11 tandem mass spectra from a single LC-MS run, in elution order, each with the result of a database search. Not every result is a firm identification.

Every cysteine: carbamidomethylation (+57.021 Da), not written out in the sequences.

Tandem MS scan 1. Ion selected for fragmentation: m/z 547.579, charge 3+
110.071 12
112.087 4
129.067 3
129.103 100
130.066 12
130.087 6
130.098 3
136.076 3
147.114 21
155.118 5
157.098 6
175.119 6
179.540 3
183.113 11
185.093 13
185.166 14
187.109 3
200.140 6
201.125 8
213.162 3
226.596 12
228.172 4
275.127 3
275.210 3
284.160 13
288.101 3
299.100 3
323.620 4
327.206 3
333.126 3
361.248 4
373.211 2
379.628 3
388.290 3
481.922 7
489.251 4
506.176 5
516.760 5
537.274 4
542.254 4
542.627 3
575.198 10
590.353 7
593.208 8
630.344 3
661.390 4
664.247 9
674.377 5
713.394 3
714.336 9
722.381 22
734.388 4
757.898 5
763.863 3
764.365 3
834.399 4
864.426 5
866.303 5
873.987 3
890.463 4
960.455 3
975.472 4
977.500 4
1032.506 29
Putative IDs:
* M[Oxidation]SAMSS[Dehydrated]ASDNASDLKK: 30%
* M[Oxidation]SAMS[Dehydrated]SASDNASDLKK: 30%
* M[Oxidation]S[Dehydrated]AMSSASDNASDLKK: 20%
* another sequence or form: 20%
Ions assigned for the first candidate: 129.10 [y1-18] | 130.09 [y1-17] | 147.11 [y1] | 275.21 [y2] | 288.10 [b3-18] | 388.29 [y3] | 489.25 [y9^2+] | 506.18 [b5-18] | 575.20 [b6-18] | 590.35 [y5] | 593.21 [b6] | 661.39 [y6] | 664.25 [b7] | 866.30 [b9] | 890.46 [y8] | 977.50 [y9]

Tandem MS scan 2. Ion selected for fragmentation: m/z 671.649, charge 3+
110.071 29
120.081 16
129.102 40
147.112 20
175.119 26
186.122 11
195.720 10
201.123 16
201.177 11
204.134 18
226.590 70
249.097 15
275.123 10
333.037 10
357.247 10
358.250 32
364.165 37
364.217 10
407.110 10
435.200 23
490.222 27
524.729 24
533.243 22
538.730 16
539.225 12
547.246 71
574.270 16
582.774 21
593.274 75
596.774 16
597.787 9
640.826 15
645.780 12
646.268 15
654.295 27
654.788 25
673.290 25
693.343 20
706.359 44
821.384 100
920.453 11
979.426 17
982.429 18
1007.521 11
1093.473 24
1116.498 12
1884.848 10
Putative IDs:
* VGVHHYN[Deamidated]GNNVDLGTACGK: 75%
* VGVHHYNGN[Deamidated]NVDLGTACGK: 20%
Ions assigned for the first candidate: 110.07 [imm. H] | 129.10 [a2] | 147.11 [y1] | 186.12 [y2-18] | 204.13 [y2] | 275.12 [internal HH] | 364.17 [y3] | 435.20 [y4] | 490.22 [b9^2+] | 538.73 [b10-17^2+] | 547.25 [b10^2+] | 593.27 [y6] | 596.77 [b11^2+] | 645.78 [b12-17^2+] | 654.30 [b12^2+] | 693.34 [b6] | 706.36 [y7] | 821.38 [y8] | 920.45 [y9] | 979.43 [b9] | 1093.47 [b10]

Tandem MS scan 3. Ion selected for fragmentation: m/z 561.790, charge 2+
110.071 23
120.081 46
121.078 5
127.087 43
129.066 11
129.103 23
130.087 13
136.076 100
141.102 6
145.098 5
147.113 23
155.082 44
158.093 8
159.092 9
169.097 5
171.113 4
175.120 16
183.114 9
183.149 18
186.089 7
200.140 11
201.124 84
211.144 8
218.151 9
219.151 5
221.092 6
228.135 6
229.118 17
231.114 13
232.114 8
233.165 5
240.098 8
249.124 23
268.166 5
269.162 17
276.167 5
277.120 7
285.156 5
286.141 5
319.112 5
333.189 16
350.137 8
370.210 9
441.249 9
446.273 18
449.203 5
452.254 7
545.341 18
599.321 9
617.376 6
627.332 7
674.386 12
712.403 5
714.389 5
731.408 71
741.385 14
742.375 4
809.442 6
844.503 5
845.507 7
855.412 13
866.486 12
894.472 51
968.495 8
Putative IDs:
* GPLNNWATHL: 90%
Mods: none | Chemical formula: C51H75N15O14 | Calculated monoisotopic mass: 1121.5618 Da | Cleavage: one end was not made by the enzyme
Ions assigned: 110.07 [imm. H] | 127.09 [a2] | 155.08 [b2] | 159.09 [imm. W] | 268.17 [b3] | 269.16 [y2] | 370.21 [y3] | 441.25 [y4] | 627.33 [y5] | 855.41 [y7] | 968.50 [y8]

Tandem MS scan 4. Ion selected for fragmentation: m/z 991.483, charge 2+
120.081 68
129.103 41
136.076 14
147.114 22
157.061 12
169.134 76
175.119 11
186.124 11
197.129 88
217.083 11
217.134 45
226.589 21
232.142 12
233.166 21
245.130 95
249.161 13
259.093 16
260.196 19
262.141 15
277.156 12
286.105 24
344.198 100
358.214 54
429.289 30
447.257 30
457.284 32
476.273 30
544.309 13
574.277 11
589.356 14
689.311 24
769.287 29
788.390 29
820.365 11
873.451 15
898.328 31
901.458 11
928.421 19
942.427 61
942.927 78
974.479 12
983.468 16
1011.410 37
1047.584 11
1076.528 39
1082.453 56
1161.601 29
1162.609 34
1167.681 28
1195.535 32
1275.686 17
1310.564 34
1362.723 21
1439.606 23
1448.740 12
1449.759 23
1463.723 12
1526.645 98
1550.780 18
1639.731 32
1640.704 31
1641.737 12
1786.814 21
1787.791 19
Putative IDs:
* SSEETSSIDTNELITDLK: 90%
Mods: none | Chemical formula: C81H136N20O37 | Calculated monoisotopic mass: 1980.9375 Da | Cleavage: one end was not made by the enzyme
Ions assigned: 129.10 [y1-18] | 147.11 [y1] | 157.06 [b2-18] | 260.20 [y2] | 286.11 [b3-18] | 476.27 [y4] | 589.36 [y5] | 1161.60 [y10] | 1162.61 [y10 M+1] | 1448.74 [y13]

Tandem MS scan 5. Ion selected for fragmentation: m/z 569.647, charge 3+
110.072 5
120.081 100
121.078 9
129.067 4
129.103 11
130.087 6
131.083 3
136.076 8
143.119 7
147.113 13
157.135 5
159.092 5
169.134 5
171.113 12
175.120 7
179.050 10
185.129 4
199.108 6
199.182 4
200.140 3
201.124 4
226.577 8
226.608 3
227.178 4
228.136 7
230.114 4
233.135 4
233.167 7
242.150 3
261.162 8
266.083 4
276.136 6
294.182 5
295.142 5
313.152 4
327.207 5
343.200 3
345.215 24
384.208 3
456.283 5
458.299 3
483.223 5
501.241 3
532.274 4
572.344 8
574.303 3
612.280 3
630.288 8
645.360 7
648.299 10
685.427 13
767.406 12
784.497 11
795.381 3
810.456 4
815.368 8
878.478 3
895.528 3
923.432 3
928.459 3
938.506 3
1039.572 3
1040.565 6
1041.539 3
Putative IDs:
* PSQTSFFQVLNIPTK: 99%
Mods: none | Chemical formula: C79H123N19O23 | Calculated monoisotopic mass: 1705.9039 Da | Cleavage: one end was not made by the enzyme
Ions assigned: 120.08 [imm. F] | 129.10 [y1-18] | 130.09 [y1-17] | 147.11 [y1] | 171.11 [internal PT-28] | 199.11 [internal PT] | 200.14 [internal QV-28] | 228.14 [internal QV] | 230.11 [internal QT] | 276.14 [internal FQ] | 295.14 [b3-18] | 313.15 [b3] | 327.21 [y3-18] | 345.22 [y3] | 458.30 [y4] | 483.22 [b5-18] | 572.34 [y5] | 630.29 [b6-18] | 648.30 [b6] | 685.43 [y6] | 784.50 [y7] | 895.53 [y8-17] | 923.43 [b8]

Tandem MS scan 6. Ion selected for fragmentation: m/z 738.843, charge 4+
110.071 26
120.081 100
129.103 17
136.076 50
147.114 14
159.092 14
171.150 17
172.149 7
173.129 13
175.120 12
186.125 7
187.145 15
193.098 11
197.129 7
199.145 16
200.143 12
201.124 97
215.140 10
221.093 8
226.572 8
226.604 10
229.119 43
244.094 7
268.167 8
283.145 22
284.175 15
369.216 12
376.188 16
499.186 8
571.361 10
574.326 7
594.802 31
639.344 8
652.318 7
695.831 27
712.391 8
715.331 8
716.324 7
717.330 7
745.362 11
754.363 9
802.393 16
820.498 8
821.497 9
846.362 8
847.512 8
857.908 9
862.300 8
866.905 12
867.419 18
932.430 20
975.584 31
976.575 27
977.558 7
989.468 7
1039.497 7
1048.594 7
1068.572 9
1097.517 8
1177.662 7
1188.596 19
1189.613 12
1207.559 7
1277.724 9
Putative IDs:
* DLFYGYDTLMENVSDPSHIDFAHHK with an M+1 precursor: 99%
Mods: none | Chemical formula: C133H187N33O42S | Calculated monoisotopic mass: 2950.3232 Da
Ions assigned: 110.07 [imm. H] | 120.08 [imm. F] | 129.10 [y1-18] | 136.08 [imm. Y] | 147.11 [y1] | 187.15 [internal TL-28] | 193.10 [internal YG-28] | 197.13 [internal TL-18] | 201.12 [a2] | 215.14 [internal TL] | 221.09 [internal YG] | 229.12 [b2] | 244.09 [internal EN] | 284.18 [y2] | 376.19 [b3] | 499.19 [internal YGYD] | 594.80 [y10^2+] | 639.34 [y5] | 652.32 [y11^2+] | 695.83 [y12^2+] | 745.36 [y13^2+] | 754.36 [y6] | 802.39 [y14^2+] | 857.91 [y15-18^2+] | 866.91 [y15^2+] | 932.43 [y16^2+] | 1039.50 [y18^2+] | 1188.60 [y10]

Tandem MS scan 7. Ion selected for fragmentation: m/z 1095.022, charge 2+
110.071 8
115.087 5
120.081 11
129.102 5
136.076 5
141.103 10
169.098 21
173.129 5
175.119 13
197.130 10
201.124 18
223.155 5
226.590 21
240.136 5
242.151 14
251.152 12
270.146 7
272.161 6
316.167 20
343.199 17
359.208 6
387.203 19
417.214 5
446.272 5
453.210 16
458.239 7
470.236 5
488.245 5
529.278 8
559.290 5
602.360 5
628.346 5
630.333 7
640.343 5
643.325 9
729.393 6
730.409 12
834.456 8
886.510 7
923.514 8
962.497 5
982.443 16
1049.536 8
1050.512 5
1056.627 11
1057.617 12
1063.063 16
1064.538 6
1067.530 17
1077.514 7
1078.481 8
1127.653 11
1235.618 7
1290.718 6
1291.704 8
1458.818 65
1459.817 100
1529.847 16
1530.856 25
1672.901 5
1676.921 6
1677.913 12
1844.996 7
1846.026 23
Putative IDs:
* VTSFAM[Oxidation]GGWWSGAPTLSFNR with an M+1 precursor: 70%
* VTSFAMGGW[Oxidation]WSGAPTLSFNR with an M+1 precursor: 15%
Ions assigned for the first candidate: 120.08 [imm. F] | 173.13 [a2] | 175.12 [y1] | 201.12 [b2] | 270.15 [b3-18] | 417.21 [b4-18] | 488.25 [b5-18] | 834.46 [y7] | 962.50 [y9] | 1049.54 [y10] | 1235.62 [y11]

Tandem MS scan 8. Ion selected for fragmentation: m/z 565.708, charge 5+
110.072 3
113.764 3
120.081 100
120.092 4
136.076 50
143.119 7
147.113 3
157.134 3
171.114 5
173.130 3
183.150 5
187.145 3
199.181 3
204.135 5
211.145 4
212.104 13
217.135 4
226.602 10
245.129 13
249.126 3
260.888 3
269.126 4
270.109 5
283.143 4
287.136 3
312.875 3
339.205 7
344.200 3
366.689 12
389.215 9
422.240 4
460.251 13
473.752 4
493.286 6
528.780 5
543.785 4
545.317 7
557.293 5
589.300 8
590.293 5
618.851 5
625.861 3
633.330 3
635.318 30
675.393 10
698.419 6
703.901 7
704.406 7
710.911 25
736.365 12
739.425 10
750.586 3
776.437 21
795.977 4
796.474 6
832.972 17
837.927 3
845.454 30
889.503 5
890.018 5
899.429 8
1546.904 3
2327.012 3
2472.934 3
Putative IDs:
* LAEIKHSRLAMVAMLIFYFEAGQGK with an M+1 precursor: 99%
Mods: none | Chemical formula: C130H207N33O33S2 | Calculated monoisotopic mass: 2822.4975 Da
Ions assigned: 110.07 [imm. H] | 120.08 [imm. F] | 136.08 [imm. Y] | 143.12 [internal VA-28] | 147.11 [y1] | 157.13 [a2] | 171.11 [internal VA] | 204.14 [y2] | 389.22 [y4] | 460.25 [y5] | 589.30 [y6] | 625.86 [b11^2+] | 675.39 [b12^2+] | 710.91 [b13^2+] | 736.37 [y7] | 776.44 [b14^2+] | 832.97 [b15^2+] | 899.43 [y8]

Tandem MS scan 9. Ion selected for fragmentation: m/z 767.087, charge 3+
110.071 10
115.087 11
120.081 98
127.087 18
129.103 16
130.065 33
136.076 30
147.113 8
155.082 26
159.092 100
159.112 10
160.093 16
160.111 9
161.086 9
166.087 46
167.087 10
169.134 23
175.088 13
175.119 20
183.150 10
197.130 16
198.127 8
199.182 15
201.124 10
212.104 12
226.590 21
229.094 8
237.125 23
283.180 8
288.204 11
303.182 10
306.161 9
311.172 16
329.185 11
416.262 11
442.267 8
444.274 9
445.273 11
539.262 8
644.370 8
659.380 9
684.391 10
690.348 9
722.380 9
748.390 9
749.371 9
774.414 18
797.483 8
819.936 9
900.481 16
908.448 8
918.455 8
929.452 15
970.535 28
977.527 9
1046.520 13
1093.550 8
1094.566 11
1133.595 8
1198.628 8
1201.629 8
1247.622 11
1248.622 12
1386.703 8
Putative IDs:
* VGDSLLVLPGETFPVDGSVLAGR with an M+1 precursor: 90%
Mods: none | Chemical formula: C103H168N26O33 | Calculated monoisotopic mass: 2297.2267 Da
Ions assigned: 120.08 [imm. F] | 129.10 [a2] | 175.12 [y1] | 303.18 [y3] | 416.26 [y4] | 659.38 [y7] | 684.39 [b7] | 774.41 [y8] | 797.48 [b8] | 970.54 [y10] | 1201.63 [y12-17] | 1386.70 [y14-18]

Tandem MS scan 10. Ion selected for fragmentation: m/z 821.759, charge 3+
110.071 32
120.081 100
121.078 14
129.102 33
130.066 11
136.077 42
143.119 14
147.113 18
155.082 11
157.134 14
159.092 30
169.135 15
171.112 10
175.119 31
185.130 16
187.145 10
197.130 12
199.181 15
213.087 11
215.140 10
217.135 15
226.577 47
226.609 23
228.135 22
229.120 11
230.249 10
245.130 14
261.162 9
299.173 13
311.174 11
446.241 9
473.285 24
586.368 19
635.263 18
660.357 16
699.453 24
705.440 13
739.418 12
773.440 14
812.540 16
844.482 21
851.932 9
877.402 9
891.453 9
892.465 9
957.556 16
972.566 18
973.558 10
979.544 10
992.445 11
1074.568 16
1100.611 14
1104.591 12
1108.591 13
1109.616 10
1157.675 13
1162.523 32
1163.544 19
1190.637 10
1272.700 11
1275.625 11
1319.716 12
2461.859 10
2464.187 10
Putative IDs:
* ALNFIN[Deamidated]PDELSM[Oxidation]QCILIALNR with an M+1 precursor: 45%
* ALNFINPDELSM[Oxidation]QCILIALNR with an M+2 precursor: 40%
Ions assigned for the first candidate: 120.08 [imm. F] | 157.13 [a2] | 175.12 [y1] | 185.13 [b2] | 299.17 [b3] | 446.24 [b4] | 473.29 [y4] | 586.37 [y5] | 699.45 [y6] | 812.54 [y7] | 972.57 [y8]

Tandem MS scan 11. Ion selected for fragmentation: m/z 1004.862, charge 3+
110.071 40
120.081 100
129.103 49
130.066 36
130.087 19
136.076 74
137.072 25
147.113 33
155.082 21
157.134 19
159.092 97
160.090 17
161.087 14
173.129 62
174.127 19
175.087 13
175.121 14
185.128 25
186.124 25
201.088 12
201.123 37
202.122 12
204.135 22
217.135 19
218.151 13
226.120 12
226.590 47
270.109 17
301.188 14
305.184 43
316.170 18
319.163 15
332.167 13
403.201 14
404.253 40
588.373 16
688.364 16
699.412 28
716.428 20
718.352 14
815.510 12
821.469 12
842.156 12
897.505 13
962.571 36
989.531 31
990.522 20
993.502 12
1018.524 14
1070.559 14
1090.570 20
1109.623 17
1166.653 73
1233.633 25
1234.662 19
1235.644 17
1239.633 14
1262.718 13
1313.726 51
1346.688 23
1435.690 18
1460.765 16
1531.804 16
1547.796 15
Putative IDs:
* IASHLLWLGPFMADIGAQTPFFYIFR with an M+1 precursor: 55%
* EM[Oxidation]ERLSAKESLILAFNDAGGFEALVTGK: 10%
* another sequence or form: 35%
Ions assigned for the first candidate: 110.07 [imm. H] | 120.08 [imm. F] | 136.08 [imm. Y] | 157.13 [a2] | 159.09 [imm. W] | 175.12 [y1] | 185.13 [b2] | 821.47 [b7] | 989.53 [y7] | 1090.57 [y8] | 1346.69 [y11]

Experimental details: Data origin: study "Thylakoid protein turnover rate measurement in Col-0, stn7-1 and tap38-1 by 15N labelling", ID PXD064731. The sample is from Arabidopsis thaliana. The sample: strain: Col-0; genotype: wild type; treatment: 15N metabolic labelling. The protease used was trypsin. Mass spectrometer: Orbitrap Exploris 240. Fragmentation method: HCD.